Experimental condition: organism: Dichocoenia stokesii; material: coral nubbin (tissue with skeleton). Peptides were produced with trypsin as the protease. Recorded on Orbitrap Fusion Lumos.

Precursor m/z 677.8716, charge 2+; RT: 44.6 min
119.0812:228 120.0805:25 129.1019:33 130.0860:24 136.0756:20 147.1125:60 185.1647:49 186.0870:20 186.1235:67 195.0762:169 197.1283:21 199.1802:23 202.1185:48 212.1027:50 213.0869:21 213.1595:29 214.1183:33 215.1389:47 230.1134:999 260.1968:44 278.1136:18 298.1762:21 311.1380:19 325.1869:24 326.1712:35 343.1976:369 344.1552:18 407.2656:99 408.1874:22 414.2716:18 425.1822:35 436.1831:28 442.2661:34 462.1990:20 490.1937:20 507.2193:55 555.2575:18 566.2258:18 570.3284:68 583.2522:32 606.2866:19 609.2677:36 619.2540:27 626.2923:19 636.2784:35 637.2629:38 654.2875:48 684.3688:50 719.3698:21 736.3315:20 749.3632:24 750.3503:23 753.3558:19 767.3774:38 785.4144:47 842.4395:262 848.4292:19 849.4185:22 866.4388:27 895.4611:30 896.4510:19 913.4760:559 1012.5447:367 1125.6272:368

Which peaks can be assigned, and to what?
{"913.4760": "y7", "407.2656": "y3", "570.3284": "b5", "147.1125": "y1", "507.2193": "QNTY internal", "684.3688": "b6", "785.4144": "b7", "260.1968": "y2", "442.2661": "b4", "129.1019": "y1-H2O", "895.4611": "y7-H2O", "120.0805": "Imm-F", "130.0860": "y1-NH3", "136.0756": "Imm-Y", "896.4510": "y7-NH3", "414.2716": "a4", "344.1552": "QNT internal"}

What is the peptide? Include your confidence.
QLSLQNTYFLK, probability 0.99

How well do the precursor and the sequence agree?
The error is -0.4 ppm relative to the theoretical m/z of 677.8719.